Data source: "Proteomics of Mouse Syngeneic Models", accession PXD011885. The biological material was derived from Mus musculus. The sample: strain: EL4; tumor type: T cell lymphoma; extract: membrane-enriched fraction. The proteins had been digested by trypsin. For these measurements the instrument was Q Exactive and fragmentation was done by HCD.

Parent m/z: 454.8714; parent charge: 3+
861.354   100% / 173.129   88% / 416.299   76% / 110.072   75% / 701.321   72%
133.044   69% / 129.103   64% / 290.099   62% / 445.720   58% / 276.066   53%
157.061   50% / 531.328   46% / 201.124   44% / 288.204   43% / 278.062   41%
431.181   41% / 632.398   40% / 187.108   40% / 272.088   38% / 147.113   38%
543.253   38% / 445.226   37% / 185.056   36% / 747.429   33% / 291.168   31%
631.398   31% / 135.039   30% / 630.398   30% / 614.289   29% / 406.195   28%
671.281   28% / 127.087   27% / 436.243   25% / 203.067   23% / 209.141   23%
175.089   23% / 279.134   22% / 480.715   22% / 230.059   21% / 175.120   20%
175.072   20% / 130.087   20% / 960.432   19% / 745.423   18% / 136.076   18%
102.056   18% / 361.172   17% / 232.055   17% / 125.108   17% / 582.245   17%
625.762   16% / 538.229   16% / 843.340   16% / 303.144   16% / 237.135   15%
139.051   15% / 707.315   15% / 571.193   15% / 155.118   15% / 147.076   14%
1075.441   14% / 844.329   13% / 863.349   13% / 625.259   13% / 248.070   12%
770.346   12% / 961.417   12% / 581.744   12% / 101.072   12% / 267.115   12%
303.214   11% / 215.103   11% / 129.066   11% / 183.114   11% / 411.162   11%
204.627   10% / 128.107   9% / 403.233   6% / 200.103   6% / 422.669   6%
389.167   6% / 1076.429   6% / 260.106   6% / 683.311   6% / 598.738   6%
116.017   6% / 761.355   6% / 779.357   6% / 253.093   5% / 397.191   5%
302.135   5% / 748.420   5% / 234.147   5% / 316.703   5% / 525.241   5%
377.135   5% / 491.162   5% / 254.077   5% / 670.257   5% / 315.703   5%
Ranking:
#1 LSSDVC(+57.02)SAHDGSK | very strong, 99%
Chemical formula: C53H87N17O23S
Theoretical neutral mass: 1361.5881 Da
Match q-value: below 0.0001
From protein: Cation-independent mannose-6-phosphate receptor (Igf2r, Q07113)
Protein positions: 1258-1270
Precursor neutral mass: 1361.592 Da
Residues the ladder does not order: none
Peak annotations:
y(1)	147.11
y(2)	234.15
y(3)	291.17
y(4)	406.20
y(5)	543.25
y(6)	614.29
y(7)	701.32
y(8)	861.35
y(8)++	431.18
y(9)	960.43
y(9)++	480.72
y(10)	1075.44
y(10)++	538.23
y(11)++	581.74
y(12)++	625.26
b(2)	201.12
y(1)-H2O	129.10
y(1)-NH3	130.09
y(4)-NH3	389.17
y(5)-H2O	525.24
y(7)-H2O	683.31
y(8)-H2O	843.34
y(8)-NH3	844.33
y(8)-NH3++	422.67
b(2)-H2O	183.11
a(2)	173.13
SSD-H2O internal	272.09
SSD internal	290.10
SDV internal	302.14
SAHD internal	411.16
immonium H	110.07
immonium C(cam)	133.04
y(11)++ isotope	582.25
y(12)++ isotope	625.76